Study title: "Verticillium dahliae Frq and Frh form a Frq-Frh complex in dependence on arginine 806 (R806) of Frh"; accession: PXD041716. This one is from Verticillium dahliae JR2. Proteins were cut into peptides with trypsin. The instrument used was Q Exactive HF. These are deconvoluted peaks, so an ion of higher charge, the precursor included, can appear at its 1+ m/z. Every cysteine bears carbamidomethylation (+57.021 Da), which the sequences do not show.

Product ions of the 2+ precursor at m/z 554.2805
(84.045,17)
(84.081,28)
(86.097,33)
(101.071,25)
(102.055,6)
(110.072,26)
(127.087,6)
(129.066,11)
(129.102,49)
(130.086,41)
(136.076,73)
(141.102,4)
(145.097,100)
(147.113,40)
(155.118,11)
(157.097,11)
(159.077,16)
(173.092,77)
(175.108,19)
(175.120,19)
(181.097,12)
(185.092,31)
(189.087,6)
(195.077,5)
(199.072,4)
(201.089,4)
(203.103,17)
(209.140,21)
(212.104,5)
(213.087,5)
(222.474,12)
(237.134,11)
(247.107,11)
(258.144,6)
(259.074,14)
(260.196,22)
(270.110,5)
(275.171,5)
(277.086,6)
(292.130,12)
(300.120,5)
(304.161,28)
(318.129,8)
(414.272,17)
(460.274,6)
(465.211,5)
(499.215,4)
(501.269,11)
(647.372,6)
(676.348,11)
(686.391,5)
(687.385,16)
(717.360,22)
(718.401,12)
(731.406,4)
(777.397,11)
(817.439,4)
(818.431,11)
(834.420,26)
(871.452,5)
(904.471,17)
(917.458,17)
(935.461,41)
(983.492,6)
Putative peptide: TATGTTDAELK
Probability correct: 99%
Mods: none
Chemical formula: C45H78N12O20
Precursor mass error: +0.8 ppm
Share of listed intensity explained: 48%
Bonds covered: 7 of 10
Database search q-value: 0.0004
From protein: Chromo domain-containing protein (BJF96_g2831, A0A2J8CAG3)
Organism: Verticillium dahliae
Labelled peaks: 147.113 y(1), 260.196 y(2), 460.274 y(4), 676.348 y(6), 777.397 y(7), 834.420 y(8), 935.461 y(9), 173.092 b(2), 129.102 y(1)-H2O, 130.086 y(1)-NH3, 917.458 y(9)-H2O, 145.097 a(2), 300.120 internal TTD-H2O, 318.129 internal TTD, 84.045 immonium E-H2O, 84.081 immonium K-NH3, 86.097 immonium L/I, 102.055 immonium E